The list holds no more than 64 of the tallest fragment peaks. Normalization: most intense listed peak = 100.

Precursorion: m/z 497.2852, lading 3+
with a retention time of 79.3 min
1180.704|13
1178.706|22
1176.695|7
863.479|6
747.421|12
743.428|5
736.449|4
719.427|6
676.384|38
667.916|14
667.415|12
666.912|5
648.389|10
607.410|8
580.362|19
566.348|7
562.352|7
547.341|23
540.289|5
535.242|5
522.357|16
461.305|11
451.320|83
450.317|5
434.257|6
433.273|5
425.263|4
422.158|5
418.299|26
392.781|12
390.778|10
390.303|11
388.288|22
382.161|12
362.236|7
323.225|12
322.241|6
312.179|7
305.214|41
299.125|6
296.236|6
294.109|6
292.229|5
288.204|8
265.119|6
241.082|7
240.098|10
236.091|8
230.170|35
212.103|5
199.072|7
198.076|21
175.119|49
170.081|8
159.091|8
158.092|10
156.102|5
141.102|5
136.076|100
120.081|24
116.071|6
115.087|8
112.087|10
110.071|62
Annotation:
  451.320 y1
  580.362 y2
  743.428 y3
  418.299 b1
  547.341 b2
  676.384 b3
  747.421 b4
  562.352 y2-H2O
  390.303 a1
  648.389 a3
  719.427 a4
  136.076 immonium Y
  305.214 cleaved tag
Candidate sequences:
  (tmtpro)-LEEAYEK(tmtpro) (0.50)
  (tmtpro)-IEEAYEK(tmtpro) (0.50)
Measured neutral mass: 1488.834 Da

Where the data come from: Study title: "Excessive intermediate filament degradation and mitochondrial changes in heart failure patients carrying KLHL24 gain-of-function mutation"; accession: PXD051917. The sample derives from Homo sapiens. Peptides were produced with trypsin as the protease. Tandem mass spectra were obtained on Orbitrap Exploris 480 by means of HCD fragmentation.